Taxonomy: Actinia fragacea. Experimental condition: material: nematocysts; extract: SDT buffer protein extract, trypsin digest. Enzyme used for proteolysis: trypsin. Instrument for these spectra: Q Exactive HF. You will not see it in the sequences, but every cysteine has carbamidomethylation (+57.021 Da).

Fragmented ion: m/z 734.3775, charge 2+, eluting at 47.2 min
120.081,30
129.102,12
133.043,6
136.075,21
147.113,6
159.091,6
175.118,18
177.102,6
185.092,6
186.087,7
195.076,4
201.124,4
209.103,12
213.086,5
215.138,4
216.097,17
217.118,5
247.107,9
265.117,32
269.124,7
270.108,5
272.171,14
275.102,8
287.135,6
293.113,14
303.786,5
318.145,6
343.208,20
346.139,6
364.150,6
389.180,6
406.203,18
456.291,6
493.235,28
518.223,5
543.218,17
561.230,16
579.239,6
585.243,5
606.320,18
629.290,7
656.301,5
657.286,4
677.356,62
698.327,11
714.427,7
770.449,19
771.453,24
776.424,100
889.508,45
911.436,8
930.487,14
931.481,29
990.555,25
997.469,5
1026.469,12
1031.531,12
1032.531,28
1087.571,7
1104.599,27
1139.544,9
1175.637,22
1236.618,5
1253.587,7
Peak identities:
y1+	175.118
y4+	406.203
y5+	493.235
y6+	606.320
y7+	677.356
y8+	776.424
y9+	889.508
y10+	990.555
y11+	1104.599
y12+	1175.637
b2+	293.113
b3+	364.150
b5+	579.239
y4-NH3+	389.180
y11-NH3+	1087.571
b2-H2O+	275.102
b3-H2O+	346.139
b5-H2O+	561.230
a2+	265.117
int AN	186.087
int LS	201.124
int TI	215.138
int NT	216.097
int ANT-H2O	269.124
int ANT	287.135
Imm-Y	136.075
Hits:
1. EYANTIVALSGSSR | 0.99
Formula: C62H102N18O23
Intensity explained: 57%
Bonds covered: 10 of 13
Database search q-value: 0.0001